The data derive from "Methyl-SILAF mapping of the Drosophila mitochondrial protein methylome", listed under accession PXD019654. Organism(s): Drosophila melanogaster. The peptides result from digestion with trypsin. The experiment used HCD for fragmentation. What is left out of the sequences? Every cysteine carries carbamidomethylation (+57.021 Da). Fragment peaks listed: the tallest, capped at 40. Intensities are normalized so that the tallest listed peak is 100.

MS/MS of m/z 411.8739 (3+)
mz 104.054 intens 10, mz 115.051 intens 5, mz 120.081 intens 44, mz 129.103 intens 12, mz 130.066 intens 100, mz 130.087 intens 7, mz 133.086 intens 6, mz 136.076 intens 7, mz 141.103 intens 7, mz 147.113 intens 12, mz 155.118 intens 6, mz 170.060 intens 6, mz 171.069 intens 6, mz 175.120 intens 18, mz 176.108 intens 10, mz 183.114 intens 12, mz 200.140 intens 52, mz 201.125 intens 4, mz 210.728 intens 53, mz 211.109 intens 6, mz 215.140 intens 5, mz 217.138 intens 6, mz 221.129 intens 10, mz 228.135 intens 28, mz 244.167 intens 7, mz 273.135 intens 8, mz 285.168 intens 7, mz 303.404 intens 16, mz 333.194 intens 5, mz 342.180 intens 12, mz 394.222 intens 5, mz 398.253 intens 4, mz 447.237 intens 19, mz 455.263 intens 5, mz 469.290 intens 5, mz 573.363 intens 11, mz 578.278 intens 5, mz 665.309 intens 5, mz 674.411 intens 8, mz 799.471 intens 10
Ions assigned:
m/z 147.113: y1+
m/z 333.194: y2+
m/z 447.237: y3+
m/z 578.278: y4+
m/z 665.309: y5+
m/z 228.135: b2+
m/z 342.180: b3+
m/z 455.263: b4+
m/z 129.103: y1-H2O+
m/z 130.087: y1-NH3+
m/z 211.109: b2-NH3+
m/z 200.140: a2+
m/z 104.054: M immonium
Proposed peptide: NINLNSMNWK
Chance of being right: 99%
Other possibilities: none in contention
Modifications: none; Mass error: +2.2 ppm; Matched intensity: 31%; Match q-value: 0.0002; Taxon: Drosophila melanogaster; Neutral mass: 1232.600 Da; Order not shown by the fragments: N1-I2